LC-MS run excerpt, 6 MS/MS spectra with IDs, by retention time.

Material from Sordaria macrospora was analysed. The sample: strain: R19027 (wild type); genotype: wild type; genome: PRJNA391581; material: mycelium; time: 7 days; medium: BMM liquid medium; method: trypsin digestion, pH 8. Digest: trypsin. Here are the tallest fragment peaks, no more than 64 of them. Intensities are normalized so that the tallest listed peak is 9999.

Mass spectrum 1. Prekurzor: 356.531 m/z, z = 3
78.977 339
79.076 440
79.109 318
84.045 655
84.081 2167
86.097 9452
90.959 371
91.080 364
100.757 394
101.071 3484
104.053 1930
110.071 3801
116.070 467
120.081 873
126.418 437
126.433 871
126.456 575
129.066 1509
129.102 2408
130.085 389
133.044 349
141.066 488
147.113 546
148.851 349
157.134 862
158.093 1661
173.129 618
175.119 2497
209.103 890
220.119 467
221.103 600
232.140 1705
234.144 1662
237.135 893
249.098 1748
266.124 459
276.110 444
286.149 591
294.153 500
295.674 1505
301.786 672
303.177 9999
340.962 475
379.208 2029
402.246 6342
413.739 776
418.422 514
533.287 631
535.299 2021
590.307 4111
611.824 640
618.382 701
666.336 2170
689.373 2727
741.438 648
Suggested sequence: LQHVGMVAGR, 99%
Bond coverage: 7 of 9 | Measured neutral mass: 1066.571 Da
Matched peaks:
303.177: y3
86.097: immonium L/I
402.246: y4
590.307: y6
110.071: immonium H
101.071: immonium Q
689.373: y7
175.119: y1
666.336: b6
379.208: b3
535.299: b5
104.053: immonium M
232.140: y2
158.093: y1-NH3
129.066: int(AG)
237.135: int(HV)
84.045: immonium Q-NH3
533.287: y5
286.149: y3-NH3
294.153: int(HVG)
266.124: int(QH)

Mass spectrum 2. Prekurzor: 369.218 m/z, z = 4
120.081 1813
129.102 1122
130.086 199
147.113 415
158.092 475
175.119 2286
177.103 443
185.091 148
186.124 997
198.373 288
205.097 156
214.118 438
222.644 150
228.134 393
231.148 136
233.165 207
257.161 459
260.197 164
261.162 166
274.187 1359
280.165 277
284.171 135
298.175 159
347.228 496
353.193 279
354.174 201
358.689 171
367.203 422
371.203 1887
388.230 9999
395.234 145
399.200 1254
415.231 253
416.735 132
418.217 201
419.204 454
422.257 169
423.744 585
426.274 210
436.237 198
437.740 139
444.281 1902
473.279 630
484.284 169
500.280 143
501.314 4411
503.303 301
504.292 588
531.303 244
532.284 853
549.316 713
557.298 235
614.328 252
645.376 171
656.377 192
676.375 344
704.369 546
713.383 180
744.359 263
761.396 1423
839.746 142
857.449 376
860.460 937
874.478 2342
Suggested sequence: KKDQGFLGVINVR, 99%
Bond coverage: 9 of 12 | Measured neutral mass: 1472.843 Da
Matched peaks:
388.230: y3
501.314: y4
874.478: b8
175.119: y1
371.203: y3-NH3
120.081: immonium F
274.187: y2
129.102: b2 2+
186.124: int(NV-CO)
704.369: b6
158.092: y1-NH3
257.161: y2-NH3
177.103: int(GF-CO)
214.118: int(NV)
228.134: int(IN)
857.449: b8-NH3
676.375: a6
557.298: b5
426.274: int(VINV)
233.165: int(FL-CO)
484.284: y4-NH3
261.162: int(FL)
205.097: int(GF)
500.280: b4
437.740: b8 2+

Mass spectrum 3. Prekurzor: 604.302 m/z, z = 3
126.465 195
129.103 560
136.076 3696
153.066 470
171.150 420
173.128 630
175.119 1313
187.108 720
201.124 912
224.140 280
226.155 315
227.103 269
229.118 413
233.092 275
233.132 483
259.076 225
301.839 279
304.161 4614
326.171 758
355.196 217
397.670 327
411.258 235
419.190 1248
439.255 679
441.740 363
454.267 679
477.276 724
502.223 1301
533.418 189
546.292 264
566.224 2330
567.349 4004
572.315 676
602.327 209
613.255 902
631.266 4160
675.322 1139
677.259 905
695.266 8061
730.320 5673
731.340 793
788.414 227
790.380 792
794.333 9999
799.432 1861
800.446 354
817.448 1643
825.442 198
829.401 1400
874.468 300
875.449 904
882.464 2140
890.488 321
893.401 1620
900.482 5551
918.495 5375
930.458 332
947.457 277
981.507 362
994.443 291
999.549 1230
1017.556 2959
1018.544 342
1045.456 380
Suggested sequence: KPEVLYSTVVEM(+15.99)DER, 99%
Bond coverage: 12 of 14 | Measured neutral mass: 1809.884 Da
Matched peaks:
794.333: y6
695.266: y5
900.482: b8-H2O
918.495: b8
304.161: y2
631.266: y5-CH4SO
567.349: b5
136.076: immonium Y
1017.556: b9
566.224: y4
799.432: b7-H2O
817.448: b7
893.401: y7
829.401: y7-CH4SO
175.119: y1
502.223: y4-CH4SO
419.190: y3
999.549: b9-H2O
201.124: int(TV)
677.259: y5-H2O
326.171: int(PEV)
439.255: int(PEVL)
454.267: b4
173.128: int(TV-CO)
229.118: int(EV)
930.458: y8-CH4SO
397.670: y6 2+
226.155: b2
994.443: y8
227.103: int(PE)
355.196: b3

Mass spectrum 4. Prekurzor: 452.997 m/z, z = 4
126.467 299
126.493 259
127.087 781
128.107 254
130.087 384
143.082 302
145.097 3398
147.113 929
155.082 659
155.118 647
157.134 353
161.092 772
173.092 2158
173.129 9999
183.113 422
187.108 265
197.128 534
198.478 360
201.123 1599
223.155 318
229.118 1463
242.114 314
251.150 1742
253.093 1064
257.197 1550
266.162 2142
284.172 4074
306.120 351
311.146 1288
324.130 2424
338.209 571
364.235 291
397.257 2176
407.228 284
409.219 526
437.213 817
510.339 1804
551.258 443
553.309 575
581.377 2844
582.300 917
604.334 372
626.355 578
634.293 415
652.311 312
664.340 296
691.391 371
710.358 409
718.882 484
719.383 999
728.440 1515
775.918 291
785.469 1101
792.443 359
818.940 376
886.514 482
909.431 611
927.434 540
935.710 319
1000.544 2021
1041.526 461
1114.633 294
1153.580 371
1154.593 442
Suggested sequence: ATSIADHLNTGFALIHK, 99%
Bond coverage: 11 of 16 | Measured neutral mass: 1807.959 Da
Matched peaks:
284.172: y2
145.097: a2
581.377: y5
324.130: int(ADH)
397.257: y3
173.092: b2
266.162: y2-H2O
1000.544: y9
510.339: y4
728.440: y6
785.469: y7
147.113: y1
437.213: int(IADH)
155.082: b2-H2O
718.882: y13 2+
886.514: y8
130.087: y1-NH3
818.940: y15 2+
242.114: b3-H2O
364.235: int(LIH)

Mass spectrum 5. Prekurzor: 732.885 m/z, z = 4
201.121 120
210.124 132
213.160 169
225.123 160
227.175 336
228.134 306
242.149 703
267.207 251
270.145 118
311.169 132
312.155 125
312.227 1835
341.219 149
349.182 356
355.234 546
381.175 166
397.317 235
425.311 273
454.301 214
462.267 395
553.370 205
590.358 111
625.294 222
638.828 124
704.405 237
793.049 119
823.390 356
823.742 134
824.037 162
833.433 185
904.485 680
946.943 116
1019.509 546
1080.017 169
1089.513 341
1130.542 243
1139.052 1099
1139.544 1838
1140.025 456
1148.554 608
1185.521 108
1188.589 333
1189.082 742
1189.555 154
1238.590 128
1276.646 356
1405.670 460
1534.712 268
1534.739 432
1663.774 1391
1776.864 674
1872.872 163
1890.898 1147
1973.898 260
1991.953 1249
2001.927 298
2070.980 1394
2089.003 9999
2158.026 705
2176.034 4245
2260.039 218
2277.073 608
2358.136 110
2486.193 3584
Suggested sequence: VVLIQVTSPTNIEEEKEDAENKISSR, 99%
Bond coverage: 19 of 25 | Measured neutral mass: 2927.511 Da
Matched peaks:
2089.003: y18
2176.034: y19
2486.193: y22-H2O
312.227: b3
2070.980: y18-H2O
1663.774: y14
1991.953: y17
1890.898: y16
1139.052: y20 2+
1189.082: y21 2+ 13C
2158.026: y19-H2O
242.149: int(IQ)
904.485: y8
1776.864: y15
1148.554: y10
2277.073: y20
355.234: int(LIQ)
1019.509: y9
1534.739: y13
462.267: y4
349.182: y3
1276.646: y11
823.390: y14-H2O 2+
227.175: int(LI)
1188.589: y21 2+
228.134: int(QV)
425.311: b4
1130.542: y10-H2O
704.405: y6
397.317: a4
2260.039: y20-NH3
454.301: int(VLIQ)
553.370: b5
1080.017: y19-NH3 2+
213.160: int(VL)
1872.872: y16-H2O
341.219: int(IQV)
638.828: y11 2+
201.121: int(VT)
590.358: y5
2358.136: y21-H2O

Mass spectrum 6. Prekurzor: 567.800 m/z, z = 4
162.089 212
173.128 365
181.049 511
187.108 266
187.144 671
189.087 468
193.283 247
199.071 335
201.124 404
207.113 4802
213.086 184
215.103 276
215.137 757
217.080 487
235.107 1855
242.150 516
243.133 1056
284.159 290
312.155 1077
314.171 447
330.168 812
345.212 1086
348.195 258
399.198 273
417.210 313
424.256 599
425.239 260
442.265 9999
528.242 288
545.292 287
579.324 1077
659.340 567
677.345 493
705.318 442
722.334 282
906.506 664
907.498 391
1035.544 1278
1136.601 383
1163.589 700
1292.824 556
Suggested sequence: SFLESLVDTLQEDVLHPPTK, 90%
Bond coverage: 9 of 19 | Measured neutral mass: 2267.171 Da
Matched peaks:
442.265: y4
207.113: a2
235.107: b2
1035.544: y9
345.212: y3
312.155: int(LES-H2O)
579.324: y5
243.133: int(LE)
330.168: int(LES)
215.137: int(TL)
1163.589: y10
187.144: int(TL-CO)
906.506: y8
424.256: y4-H2O
659.340: b6-H2O
242.150: int(LQ)
677.345: b6
217.080: int(ES)
189.087: int(ES-CO)
201.124: int(SL)
173.128: int(SL-CO)
199.071: int(ES-H2O)
215.103: int(VD)
187.108: int(VD-CO)
425.239: y4-NH3
348.195: b3